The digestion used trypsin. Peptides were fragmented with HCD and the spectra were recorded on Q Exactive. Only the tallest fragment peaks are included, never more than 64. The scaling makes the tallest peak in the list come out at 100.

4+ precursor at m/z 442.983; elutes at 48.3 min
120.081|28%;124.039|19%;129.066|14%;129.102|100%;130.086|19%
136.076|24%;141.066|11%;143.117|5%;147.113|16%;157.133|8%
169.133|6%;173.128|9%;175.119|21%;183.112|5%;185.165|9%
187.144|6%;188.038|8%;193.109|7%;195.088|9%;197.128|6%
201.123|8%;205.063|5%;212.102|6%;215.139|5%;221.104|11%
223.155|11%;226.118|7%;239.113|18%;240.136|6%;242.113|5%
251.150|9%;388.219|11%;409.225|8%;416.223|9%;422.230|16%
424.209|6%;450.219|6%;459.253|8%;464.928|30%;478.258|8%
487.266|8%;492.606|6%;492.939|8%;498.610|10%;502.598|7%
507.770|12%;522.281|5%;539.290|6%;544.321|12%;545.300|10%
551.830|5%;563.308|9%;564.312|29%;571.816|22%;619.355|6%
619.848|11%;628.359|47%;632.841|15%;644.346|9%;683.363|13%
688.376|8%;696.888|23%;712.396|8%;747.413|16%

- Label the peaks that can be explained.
  147.11 is y1 +K, 388.22 is y4 +PGS, 544.32 is y5 +R, 522.28 is y9++, 571.82 is y10++ +V, 628.36 is y11++ +I, 696.89 is y12++ +H, 464.93 is y12+++, 747.41 is y13++ +T, 498.61 is y13+++, 129.07 is b2 +AG, 129.10 is y1-H2O, 130.09 is y1-NH3, 563.31 is y10-NH3++, 619.36 is y11-H2O++, 619.85 is y11-NH3++, 688.38 is y12-NH3++, 212.10 is b3-CH4SO, 242.11 is int PGS

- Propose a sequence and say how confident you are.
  {"AGM(ox)THIVRDLDRPGSK": "99%"}